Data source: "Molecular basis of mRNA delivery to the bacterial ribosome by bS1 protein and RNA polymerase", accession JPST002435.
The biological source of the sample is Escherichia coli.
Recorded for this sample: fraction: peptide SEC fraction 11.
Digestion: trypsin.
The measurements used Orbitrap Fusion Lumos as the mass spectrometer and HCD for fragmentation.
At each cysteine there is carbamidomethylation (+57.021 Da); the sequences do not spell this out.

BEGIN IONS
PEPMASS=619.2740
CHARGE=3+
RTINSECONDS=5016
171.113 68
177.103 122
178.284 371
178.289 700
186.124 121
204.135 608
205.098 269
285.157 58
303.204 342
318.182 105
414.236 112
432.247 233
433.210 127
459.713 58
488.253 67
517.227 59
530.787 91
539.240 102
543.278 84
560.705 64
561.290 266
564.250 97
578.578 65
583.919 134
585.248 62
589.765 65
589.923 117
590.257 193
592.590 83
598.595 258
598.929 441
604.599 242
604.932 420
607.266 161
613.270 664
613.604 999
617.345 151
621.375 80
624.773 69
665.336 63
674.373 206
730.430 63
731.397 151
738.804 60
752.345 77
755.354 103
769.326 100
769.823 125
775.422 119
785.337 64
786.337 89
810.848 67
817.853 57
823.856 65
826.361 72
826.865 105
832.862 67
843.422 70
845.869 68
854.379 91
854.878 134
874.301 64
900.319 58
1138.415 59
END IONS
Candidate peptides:
  FGIDMNTDYTLEEVGK and an aluminium ion in place of three protons (+23.958 Da), position not fixed by the fragments - strong, 90%
Source protein: RNA polymerase sigma factor RpoD (rpoD, P00579); Protein's organism: Escherichia coli
Assignments: {"613.604": "precursor-H2O+++ isotope", "613.270": "precursor-H2O+++", "204.135": "y2", "303.204": "y3", "205.098": "b2", "561.290": "y5", "432.247": "y4", "674.373": "y6", "854.878": "y15++", "433.210": "b4", "769.823": "y13++", "177.103": "a2", "186.124": "y2-H2O", "775.422": "y7", "414.236": "y4-H2O", "318.182": "b3", "826.865": "y14++ isotope", "539.240": "y9++", "564.250": "b5", "543.278": "y5-H2O", "826.361": "y14++", "845.869": "y15-H2O++", "171.113": "int GI", "589.765": "y10++", "900.319": "b8-H2O", "817.853": "y14-NH3++"}